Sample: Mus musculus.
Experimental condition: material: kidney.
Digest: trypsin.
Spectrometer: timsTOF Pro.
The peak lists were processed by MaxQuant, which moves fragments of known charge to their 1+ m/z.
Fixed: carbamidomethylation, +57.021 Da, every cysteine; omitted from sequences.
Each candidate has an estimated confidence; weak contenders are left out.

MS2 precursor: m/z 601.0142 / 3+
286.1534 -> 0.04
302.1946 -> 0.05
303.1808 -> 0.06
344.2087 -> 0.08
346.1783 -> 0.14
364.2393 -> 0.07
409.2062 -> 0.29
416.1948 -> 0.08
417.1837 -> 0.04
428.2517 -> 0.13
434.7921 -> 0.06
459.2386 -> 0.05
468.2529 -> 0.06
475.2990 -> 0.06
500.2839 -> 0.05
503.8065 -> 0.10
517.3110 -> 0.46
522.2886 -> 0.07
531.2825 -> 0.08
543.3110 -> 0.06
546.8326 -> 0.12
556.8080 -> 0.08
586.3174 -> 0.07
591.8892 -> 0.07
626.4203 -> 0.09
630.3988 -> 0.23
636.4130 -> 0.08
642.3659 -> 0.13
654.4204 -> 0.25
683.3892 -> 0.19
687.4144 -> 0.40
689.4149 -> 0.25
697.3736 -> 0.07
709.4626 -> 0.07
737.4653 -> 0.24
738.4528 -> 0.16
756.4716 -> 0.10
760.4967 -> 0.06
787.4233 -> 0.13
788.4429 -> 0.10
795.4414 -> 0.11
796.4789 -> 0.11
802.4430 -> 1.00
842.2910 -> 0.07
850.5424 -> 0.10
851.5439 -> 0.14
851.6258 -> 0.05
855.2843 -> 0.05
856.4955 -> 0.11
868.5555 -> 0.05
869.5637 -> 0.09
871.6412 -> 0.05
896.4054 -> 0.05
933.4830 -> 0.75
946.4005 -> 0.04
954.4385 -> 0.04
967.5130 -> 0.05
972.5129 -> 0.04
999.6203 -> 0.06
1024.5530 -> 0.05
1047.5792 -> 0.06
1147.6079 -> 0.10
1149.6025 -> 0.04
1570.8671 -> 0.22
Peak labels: 303.18 y2 +QR; 517.31 y3 +K[hydroxyisobutyryl]; 630.40 y4 +L; 687.41 y5 +G; 344.21 y5^2; 802.44 y6 +D; 933.48 y7 +M; 1147.61 y9 +TL; 428.25 b4; 654.42 b6 +LL; 868.56 b8 +TL; 286.15 y2-17; 500.28 y3-17; 1570.87 y13-18; 636.41 b6-18; 737.47 b7-18; 738.45 b7-17; 850.54 b8-18; 346.18 int(TLM); 417.18 int(LMDG)
Possible sequences: {"IVSQLLTLMDGLK[hydroxyisobutyryl]QR": "fairly high"}
Modifications: hydroxyisobutyrylation on K13; Elemental formula: C79H141N21O24S; Matched intensity: 55%; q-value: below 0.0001; Neutral mass: 1800.021 Da; Order not shown by the fragments: I1-Q4, T7-L8, Q14-R15